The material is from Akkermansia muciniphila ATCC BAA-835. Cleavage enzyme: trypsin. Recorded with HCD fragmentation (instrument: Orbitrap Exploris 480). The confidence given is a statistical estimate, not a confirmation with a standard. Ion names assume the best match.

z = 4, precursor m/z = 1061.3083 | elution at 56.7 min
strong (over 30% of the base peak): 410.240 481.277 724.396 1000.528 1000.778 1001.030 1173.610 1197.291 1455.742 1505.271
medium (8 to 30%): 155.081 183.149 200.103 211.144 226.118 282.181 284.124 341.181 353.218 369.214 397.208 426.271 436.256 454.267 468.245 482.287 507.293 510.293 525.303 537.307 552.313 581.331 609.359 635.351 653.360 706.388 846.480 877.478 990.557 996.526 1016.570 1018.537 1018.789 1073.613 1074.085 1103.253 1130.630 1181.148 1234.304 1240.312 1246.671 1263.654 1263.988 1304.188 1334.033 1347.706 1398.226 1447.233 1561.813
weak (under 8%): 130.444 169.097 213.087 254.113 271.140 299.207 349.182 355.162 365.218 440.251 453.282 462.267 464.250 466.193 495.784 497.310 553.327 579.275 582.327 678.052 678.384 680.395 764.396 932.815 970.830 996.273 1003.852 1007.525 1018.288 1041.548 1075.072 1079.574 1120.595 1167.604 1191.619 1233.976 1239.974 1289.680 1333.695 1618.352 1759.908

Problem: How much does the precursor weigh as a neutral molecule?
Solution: 4241.204 Da, calculated as (m/z − 1.00728) × 4.

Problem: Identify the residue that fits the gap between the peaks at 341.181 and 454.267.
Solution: They sit 113.086 apart, and that matches leucine or isoleucine (L/I) (residue mass 113.084).

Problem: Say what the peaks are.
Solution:
mz,ion
349.182,y3 +SSR
462.267,y4 +L
846.480,y7 +QQK
1073.613,y9 +NI
537.307,y9(2+)
1289.680,y11 +TD
1016.570,y17(2+)
678.052,y17(3+)
1074.085,y18(2+) +D
1130.630,y19(2+) +I
1181.148,y20(2+) +T
1246.671,y21(2+) +M
1304.188,y22(2+) +D
1347.706,y23(2+) +S
1398.226,y24(2+) +T
1455.742,y25(2+) +D
970.830,y25(3+)
1505.271,y26(2+) +V
1003.852,y26(3+)
1561.813,y27(2+) +L
1041.548,y27(3+)
1618.352,y28(2+) +L
1759.908,y31(2+) +PDA
1173.610,y31(3+)
1197.291,y32(3+) +A
1239.974,y33(3+) +Q
1263.654,y34(3+) +A
1333.695,y36(3+) +PL
1000.528,y36(4+)
1018.288,y37(4+) +A
341.181,b4
454.267,b5 +L
525.303,b6 +A
653.360,b7 +Q
724.396,b8 +A
1007.525,b11 +PDA
1120.595,b12 +L
1447.233,y25-17(2+)
155.081,b2-18
226.118,b3-18
436.256,b5-18
507.293,b6-18
706.388,b8-18
426.271,a5
497.310,a6
169.097,int. AP
183.149,int. PL-28
200.103,int. AQ
211.144,int. PL
213.087,int. PD
271.140,int. AQA
282.181,int. APL
284.124,int. APD
353.218,int. APLA
355.162,int. APDA
397.208,int. PDAL
410.240,int. PLAQ
481.277,int. PLAQA
510.293,int. PDALL
609.359,int. PDALLV
678.384,y17(3+) isotope
1000.778,y36(4+) isotope
1001.030,y36(4+) 2nd isotope
1018.537,y37(4+) isotope
1018.789,y37(4+) 2nd isotope
1240.312,y33(3+) isotope
1263.988,y34(3+) isotope
1334.033,y36(3+) isotope

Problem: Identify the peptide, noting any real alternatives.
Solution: {"ATAPLAQAPDALLVDTSDMTIDQVVRFITDNIQQKLSSR": "secure"}